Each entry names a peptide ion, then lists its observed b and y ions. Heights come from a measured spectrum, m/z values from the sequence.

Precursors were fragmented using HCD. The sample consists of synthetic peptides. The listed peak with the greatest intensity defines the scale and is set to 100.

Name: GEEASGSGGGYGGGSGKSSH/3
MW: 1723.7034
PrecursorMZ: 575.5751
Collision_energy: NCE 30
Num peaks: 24
156.077 1 y1
187.071 78 b2
243.109 9 y2
316.114 38 b3
330.141 6 y3
387.151 9 b4
468.712 2 y10^2+
474.183 2 b5
497.223 3 y11^2+
525.734 5 y12^2+
531.205 3 b6
554.244 9 y13^2+
597.760 59 y14^2+
602.289 7 y6
626.271 29 y15^2+
659.311 2 y7
669.787 100 y16^2+
705.306 56 y17^2+
716.332 5 y8
741.808 2 b18^2+
769.827 24 y18^2+
773.354 6 y9
936.417 2 y10
993.438 2 y11

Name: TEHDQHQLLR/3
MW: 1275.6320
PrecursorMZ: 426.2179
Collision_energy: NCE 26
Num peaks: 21
175.119 13 y1
231.098 14 b2
265.176 2 y4^2+
288.203 8 y2
333.706 11 y5^2+
368.156 6 b3
374.654 9 b6^2+
397.735 9 y6^2+
401.287 32 y3
438.683 14 b7^2+
455.249 18 y7^2+
483.183 18 b4
495.225 3 b8^2+
523.778 100 y8^2+
529.346 39 y4
588.299 10 y9^2+
611.242 6 b5
666.405 7 y5
748.301 5 b6
794.463 7 y6
909.490 7 y7

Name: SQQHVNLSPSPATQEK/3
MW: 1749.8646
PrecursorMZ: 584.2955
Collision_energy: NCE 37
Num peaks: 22
147.113 6 y1
216.098 14 b2
276.155 6 y2
337.179 29 y6^2+
344.156 4 b3
347.667 13 b6^2+
380.695 3 y7^2+
404.214 13 y3
429.222 6 y8^2+
447.725 3 b8^2+
481.215 24 b4
496.251 2 b9^2+
505.262 25 y4
576.299 18 y5
580.284 27 b5
673.352 100 y6
694.327 45 b6
760.384 27 y7
807.411 20 b7
857.436 46 y8
894.443 8 b8
944.468 3 y9

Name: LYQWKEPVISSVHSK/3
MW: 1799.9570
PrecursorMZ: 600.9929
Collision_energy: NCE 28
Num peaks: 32
147.113 5 y1
234.145 8 y2
277.155 29 b2
279.156 2 y5^2+
322.672 11 y6^2+
371.204 14 y3
379.214 21 y7^2+
405.213 17 b3
424.719 5 b6^2+
470.272 6 y4
473.245 32 b7^2+
477.274 16 y9^2+
522.779 10 b8^2+
557.304 22 y5
579.321 5 b9^2+
591.293 10 b4
605.843 11 y11^2+
644.336 100 y6
698.883 29 y12^2+
719.388 3 b5
757.420 71 y7
762.912 36 y13^2+
784.417 3 b13^2+
844.444 22 y14^2+
848.430 21 b6
856.489 6 y8
945.483 3 b7
953.541 25 y9
1044.551 32 b8
1082.584 10 y10
1157.635 2 b9
1210.679 3 y11

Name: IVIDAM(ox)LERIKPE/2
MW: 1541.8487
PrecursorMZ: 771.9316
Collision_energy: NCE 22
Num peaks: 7
213.160 2 b2
245.113 12 y2
649.879 4 b11^2+
665.855 2 y11^2+
772.427 100 b7
1170.655 2 b10
1298.750 5 b11

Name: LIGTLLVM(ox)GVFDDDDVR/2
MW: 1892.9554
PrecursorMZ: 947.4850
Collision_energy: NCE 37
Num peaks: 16
175.119 26 y1
227.175 32 b2
274.187 100 y2
284.197 8 b3
385.245 22 b4
389.214 23 y3
498.329 9 b5
504.241 21 y4
619.268 30 y5
734.295 7 y6
881.364 25 y7
980.432 6 y8
1037.453 41 y9
1184.489 13 y10
1283.557 7 y11
1396.641 5 y12

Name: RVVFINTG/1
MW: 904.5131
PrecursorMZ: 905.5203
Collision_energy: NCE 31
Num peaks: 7
256.177 40 b2
291.130 37 y3
355.245 73 b3
502.314 73 b4
615.398 100 b5
729.441 93 b6
830.488 83 b7

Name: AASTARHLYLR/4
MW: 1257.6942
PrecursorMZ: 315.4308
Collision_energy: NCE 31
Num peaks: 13
143.081 19 b2
175.119 100 y1
288.203 31 y2
343.870 4 y8^3+
351.208 17 y5^2+
372.881 7 y9^3+
429.259 9 y6^2+
451.266 55 y3
464.777 52 y7^2+
515.301 72 y8^2+
558.817 98 y9^2+
564.350 26 y4
701.409 23 y5

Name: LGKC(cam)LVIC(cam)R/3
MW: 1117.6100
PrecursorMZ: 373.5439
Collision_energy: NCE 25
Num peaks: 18
171.113 1 b2
175.119 10 y1
224.620 8 y3^2+
274.155 2 y4^2+
286.665 3 b5^2+
299.208 2 b3
335.150 37 y2
336.199 2 b6^2+
410.712 2 y6^2+
448.234 100 y3
459.238 9 b4
474.760 3 y7^2+
503.270 29 y8^2+
547.302 18 y4
572.323 15 b5
660.386 6 y5
671.391 5 b6
820.417 11 y6